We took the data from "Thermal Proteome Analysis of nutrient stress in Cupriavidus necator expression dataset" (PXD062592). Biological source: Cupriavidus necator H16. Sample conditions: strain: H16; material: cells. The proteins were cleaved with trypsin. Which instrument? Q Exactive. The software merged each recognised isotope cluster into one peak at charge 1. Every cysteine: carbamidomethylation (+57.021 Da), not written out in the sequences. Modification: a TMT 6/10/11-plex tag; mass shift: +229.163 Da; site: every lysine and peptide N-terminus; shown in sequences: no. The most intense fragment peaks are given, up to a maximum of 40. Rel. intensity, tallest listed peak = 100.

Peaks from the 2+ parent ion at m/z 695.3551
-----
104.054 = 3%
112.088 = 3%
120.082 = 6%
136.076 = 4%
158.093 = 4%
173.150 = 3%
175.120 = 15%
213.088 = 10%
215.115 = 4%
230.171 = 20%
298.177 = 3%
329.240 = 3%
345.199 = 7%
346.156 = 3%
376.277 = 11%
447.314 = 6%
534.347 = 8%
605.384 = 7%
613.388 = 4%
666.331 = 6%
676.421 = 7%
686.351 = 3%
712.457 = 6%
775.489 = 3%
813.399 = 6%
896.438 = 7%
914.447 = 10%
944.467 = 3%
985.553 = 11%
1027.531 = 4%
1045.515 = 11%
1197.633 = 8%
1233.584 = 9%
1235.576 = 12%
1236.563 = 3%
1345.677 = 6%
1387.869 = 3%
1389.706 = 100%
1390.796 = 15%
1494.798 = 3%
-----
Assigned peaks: 104.054: imm M; 112.088: imm R-NH3; 120.082: imm F; 136.076: imm Y; 158.093: y1-NH3; 175.120: y1; 215.115: y2-NH3; 230.171: intact tag; 345.199: b1; 346.156: y3-NH3; 666.331: b4; 686.351: precursor-H2O^2+; 813.399: b5; 896.438: b6-H2O; 914.447: b6; 944.467: y8; 1027.531: b7; 1045.515: y9; 1389.706: precursor
Plausible peptides:
- DTGYFTIMGR - secure
Chemical formula: C59[13C]4H97N14[15N]O18S | Calculated monoisotopic mass: 1388.6961 Da | Error: -0.3 ppm | Share of listed intensity explained: 61% | Observed mass: 1388.696 Da